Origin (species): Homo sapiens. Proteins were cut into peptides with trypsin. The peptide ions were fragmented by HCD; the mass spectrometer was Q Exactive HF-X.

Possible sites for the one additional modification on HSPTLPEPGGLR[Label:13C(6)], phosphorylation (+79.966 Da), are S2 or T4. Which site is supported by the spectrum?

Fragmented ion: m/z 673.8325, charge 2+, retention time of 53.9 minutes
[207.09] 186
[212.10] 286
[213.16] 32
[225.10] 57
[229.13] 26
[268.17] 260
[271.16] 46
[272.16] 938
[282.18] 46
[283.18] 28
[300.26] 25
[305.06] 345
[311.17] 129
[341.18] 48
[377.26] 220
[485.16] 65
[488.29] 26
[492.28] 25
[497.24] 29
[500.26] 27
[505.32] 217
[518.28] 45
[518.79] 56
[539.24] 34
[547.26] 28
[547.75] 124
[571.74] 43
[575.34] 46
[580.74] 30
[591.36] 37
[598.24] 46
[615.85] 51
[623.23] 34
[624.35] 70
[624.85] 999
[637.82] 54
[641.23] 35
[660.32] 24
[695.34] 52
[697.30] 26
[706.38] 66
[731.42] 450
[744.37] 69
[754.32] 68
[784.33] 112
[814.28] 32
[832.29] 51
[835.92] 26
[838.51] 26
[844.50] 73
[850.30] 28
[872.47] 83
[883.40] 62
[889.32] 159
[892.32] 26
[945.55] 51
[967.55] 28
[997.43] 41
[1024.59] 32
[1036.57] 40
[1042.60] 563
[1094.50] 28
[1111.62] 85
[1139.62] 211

Take b2 at 305.06, y9 at 945.55 and y10 at 1042.60: this evidence fits S2 and not T4. site: S2 | peptide: HS[Phospho]PTLPEPGGLR[Label:13C(6)].

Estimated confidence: very strong
Marked peaks: b2-H3PO4 at 207.09; PGG internal at 212.10; b2 at 305.06; b4-H2O at 485.16; y5-NH3 at 488.29; y5 at 505.32; b5-H3PO4 at 518.28; b5-H2O at 598.24; prec-H3PO4²⁺ at 624.85; y7 at 731.42; b7-H3PO4 at 744.37; y8 at 844.50; y9 at 945.55; y10-H2O at 1024.59; y10 at 1042.60; y11-H3PO4 at 1111.62